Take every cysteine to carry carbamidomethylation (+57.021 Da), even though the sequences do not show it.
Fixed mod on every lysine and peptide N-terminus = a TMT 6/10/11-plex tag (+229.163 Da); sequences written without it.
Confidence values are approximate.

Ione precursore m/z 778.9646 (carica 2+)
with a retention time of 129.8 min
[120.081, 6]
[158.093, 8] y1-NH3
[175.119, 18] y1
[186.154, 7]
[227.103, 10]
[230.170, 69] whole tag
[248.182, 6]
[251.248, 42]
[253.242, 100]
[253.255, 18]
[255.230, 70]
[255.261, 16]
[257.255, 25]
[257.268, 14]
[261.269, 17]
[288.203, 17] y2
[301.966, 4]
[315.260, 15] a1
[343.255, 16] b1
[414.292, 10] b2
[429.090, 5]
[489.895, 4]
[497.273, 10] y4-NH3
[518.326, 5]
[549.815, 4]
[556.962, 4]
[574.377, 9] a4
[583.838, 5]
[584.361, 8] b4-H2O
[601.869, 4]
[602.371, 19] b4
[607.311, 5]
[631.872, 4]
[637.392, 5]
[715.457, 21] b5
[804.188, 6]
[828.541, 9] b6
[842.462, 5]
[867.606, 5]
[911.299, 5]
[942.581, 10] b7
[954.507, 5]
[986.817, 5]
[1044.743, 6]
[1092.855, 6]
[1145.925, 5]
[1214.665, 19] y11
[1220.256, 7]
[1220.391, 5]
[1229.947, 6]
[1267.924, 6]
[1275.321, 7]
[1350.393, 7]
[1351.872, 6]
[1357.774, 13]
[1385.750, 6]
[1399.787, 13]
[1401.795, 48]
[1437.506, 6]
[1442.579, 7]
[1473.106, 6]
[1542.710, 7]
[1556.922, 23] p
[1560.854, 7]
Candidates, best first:
#1 IASTILNTPELR (prob. 99%)
Monoisotopic mass: 1555.9136 Da
Error: +0.6 ppm
Share of listed intensity explained: 32%
Cleavages seen: 8 of 11
Precursor neutral mass: 1555.915 Da

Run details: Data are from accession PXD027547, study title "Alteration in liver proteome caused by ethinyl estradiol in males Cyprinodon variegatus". Sample source (organism): Cyprinodon variegatus. Digestion: trypsin. The mass spectrometer was LTQ Orbitrap Elite.